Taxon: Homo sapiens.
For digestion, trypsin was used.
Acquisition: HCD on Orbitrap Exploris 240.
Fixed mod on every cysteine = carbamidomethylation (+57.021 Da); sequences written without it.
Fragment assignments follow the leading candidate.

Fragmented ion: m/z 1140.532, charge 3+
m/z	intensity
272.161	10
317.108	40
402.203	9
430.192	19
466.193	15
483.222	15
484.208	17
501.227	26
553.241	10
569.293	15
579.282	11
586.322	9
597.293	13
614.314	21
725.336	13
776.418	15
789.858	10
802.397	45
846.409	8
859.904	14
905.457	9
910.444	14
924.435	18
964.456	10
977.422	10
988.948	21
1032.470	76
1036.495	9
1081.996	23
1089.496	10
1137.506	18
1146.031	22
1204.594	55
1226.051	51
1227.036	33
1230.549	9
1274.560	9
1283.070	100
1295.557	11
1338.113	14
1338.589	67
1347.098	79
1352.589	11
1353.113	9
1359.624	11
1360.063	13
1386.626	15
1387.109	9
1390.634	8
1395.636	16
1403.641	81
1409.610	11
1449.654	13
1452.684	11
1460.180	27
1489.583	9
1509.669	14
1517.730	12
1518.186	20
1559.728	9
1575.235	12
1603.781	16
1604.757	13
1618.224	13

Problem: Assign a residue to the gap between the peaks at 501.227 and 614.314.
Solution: Peak-to-peak difference 113.087; matches leucine or isoleucine (L/I), residue mass 113.084.

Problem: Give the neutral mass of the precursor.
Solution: M = (m/z − 1.00728) × 3 = 3418.574 Da.

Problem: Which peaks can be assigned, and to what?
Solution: [(776.418, "y7"), (905.457, "y8"), (1036.495, "y9"), (1204.594, "y11"), (1603.781, "y15"), (802.397, "y15^2+"), (859.904, "y16^2+"), (924.435, "y17^2+"), (988.948, "y18^2+"), (1032.470, "y19^2+"), (1081.996, "y20^2+"), (1146.031, "y21^2+"), (1226.051, "y22^2+"), (1283.070, "y23^2+"), (1347.098, "y24^2+"), (1403.641, "y25^2+"), (1460.180, "y26^2+"), (1618.224, "y29^2+"), (272.161, "b3"), (501.227, "b5"), (614.314, "b6"), (1409.610, "b26^2+"), (1137.506, "y21-17^2+"), (1274.560, "y23-17^2+"), (1338.113, "y24-18^2+"), (1338.589, "y24-17^2+"), (483.222, "b5-18"), (484.208, "b5-17"), (597.293, "b6-17"), (586.322, "a6"), (317.108, "SND internal"), (430.192, "LSND internal")]

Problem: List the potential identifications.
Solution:
1) ALSNDLLQNCQVSEEDGRGEPAMESSQIVSR, probability 99%

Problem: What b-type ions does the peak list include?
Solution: b3, b5, b6 and b26.